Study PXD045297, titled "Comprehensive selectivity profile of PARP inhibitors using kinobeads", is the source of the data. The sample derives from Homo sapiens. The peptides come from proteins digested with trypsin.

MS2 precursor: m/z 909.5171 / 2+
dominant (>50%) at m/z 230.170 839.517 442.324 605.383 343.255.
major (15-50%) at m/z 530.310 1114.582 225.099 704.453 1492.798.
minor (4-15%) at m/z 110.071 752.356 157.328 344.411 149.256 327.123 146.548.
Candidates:
* (+229.16)-LVYVC(+57.02)DPVLGD(-18.01)K(+229.16) (probable, 90%)
Mods: a TMT 6/10/11-plex tag on the N-terminus, carbamidomethylation on C5, dehydration on D11 and a TMT 6/10/11-plex tag on K12
Mass error: +1.8 ppm
Matched intensity: 77%
Cleavages seen: 6 of 11
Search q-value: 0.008
Measured neutral mass: 1817.020 Da
Stretches of unproven order: C5-D6, P7-L9, G10-K12
Assignments: y3 530.310, y6 839.517, y8 1114.582, b1 343.255, b2 442.324, b3 605.383, b4 704.453, whole tag 230.170